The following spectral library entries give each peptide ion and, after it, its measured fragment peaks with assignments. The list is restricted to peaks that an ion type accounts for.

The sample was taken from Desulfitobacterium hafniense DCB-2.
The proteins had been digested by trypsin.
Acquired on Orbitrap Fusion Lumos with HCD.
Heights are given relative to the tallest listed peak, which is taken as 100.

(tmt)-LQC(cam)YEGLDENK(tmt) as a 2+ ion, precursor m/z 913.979
230.172: 100 = tag ion
315.262: 21 = a1
343.257: 28 = b1
376.279: 14 = y1
443.321: 7 = a2
471.317: 22 = b2
473.296: 4 = y2-NH3
490.322: 14 = y2
601.354: 4 = y3-H2O
603.353: 13 = a3
619.366: 23 = y3
631.348: 17 = b3
734.393: 11 = y4
766.417: 11 = a4
794.412: 10 = b4
847.478: 4 = y5
895.461: 9 = a5
904.500: 18 = y6
923.456: 19 = b5
980.478: 15 = b6
1033.543: 9 = y7
1065.568: 7 = a7
1093.563: 7 = b7
1196.607: 7 = y8
1208.590: 20 = b8
1337.634: 5 = b9
1356.640: 6 = y9
1451.678: 4 = b10
1467.672: 4 = y10-NH3
1484.697: 4 = y10
How sure: near certain, 99%

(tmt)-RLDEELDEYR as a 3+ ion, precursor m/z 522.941
102.056: 19 = immonium E
136.077: 42 = immonium Y
158.094: 18 = y1-NH3
175.121: 44 = y1
193.641: 11 = b1 2+
230.172: 7 = tag ion
245.079: 10 = int DE
307.698: 100 = b3 2+
321.159: 17 = y2-NH3
338.185: 85 = y2
372.220: 15 = b4 2+
436.742: 32 = b5 2+
449.218: 7 = y3-H2O
467.229: 43 = y3
482.334: 9 = b2-NH3
493.284: 11 = b6 2+
550.798: 88 = b7 2+
582.257: 41 = y4
597.361: 37 = b3-NH3
614.388: 7 = b3
615.320: 25 = b8 2+
615.821: 27 = b8 2+ isotope
695.342: 31 = y5
726.405: 25 = b4-NH3
824.385: 16 = y6
855.448: 19 = b5-NH3
872.475: 9 = b5
935.418: 6 = y7-H2O
953.428: 26 = y7
1100.587: 12 = b7
How sure: near certain, 99%

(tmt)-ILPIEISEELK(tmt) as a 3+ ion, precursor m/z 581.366
102.056: 13 = immonium E
183.114: 4 = int IS-H2O
189.088: 9 = int SE-CO
199.073: 5 = int SE-H2O
201.125: 3 = int IS
217.083: 13 = int SE
230.172: 24 = tag ion
241.084: 4 = int EE-H2O
259.094: 4 = int EE
315.262: 10 = a1
340.189: 6 = int PIE
343.257: 29 = b1
346.127: 6 = int SEE
376.279: 71 = y1
428.347: 4 = a2
456.342: 95 = b2
489.364: 56 = y2
553.395: 8 = b3
600.396: 11 = y3-H2O
618.407: 35 = y3
638.485: 12 = a4
666.480: 51 = b4
729.439: 5 = y4-H2O
747.451: 19 = y4
767.528: 12 = a5
795.523: 100 = b5
816.471: 4 = y5-H2O
834.482: 31 = y5
908.607: 7 = b6
947.566: 5 = y6
977.628: 5 = b7-H2O
How sure: near certain, 99%

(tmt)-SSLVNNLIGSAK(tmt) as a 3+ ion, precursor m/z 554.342
171.114: 2 = int IG
214.120: 3 = int VN
229.095: 9 = int NN
230.172: 15 = tag ion
317.205: 3 = b1
376.279: 20 = y1
404.238: 10 = b2
447.317: 14 = y2
489.328: 8 = a3
499.312: 3 = b3-H2O
517.323: 50 = b3
534.350: 17 = y3
573.361: 7 = y4-H2O
588.397: 4 = a4
591.371: 100 = y4
616.392: 46 = b4
686.445: 3 = y5-H2O
702.440: 3 = a5
704.456: 35 = y5
730.436: 53 = b5
816.484: 12 = a6
827.453: 6 = b6-NH3
844.479: 67 = b6
929.569: 4 = a7
957.564: 11 = b7
How sure: near certain, 99%

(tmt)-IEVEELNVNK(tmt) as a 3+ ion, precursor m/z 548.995
102.056: 22 = immonium E
230.172: 70 = tag ion
343.257: 21 = b1
376.279: 52 = y1
472.301: 49 = b2
473.299: 16 = y2-NH3
490.323: 100 = y2
571.370: 45 = b3
589.392: 29 = y3
672.418: 12 = a4
700.413: 79 = b4
703.435: 20 = y4
801.460: 22 = a5
829.456: 100 = b5
927.559: 12 = y6-H2O
942.540: 23 = b6
1056.583: 15 = b7
How sure: near certain, 99%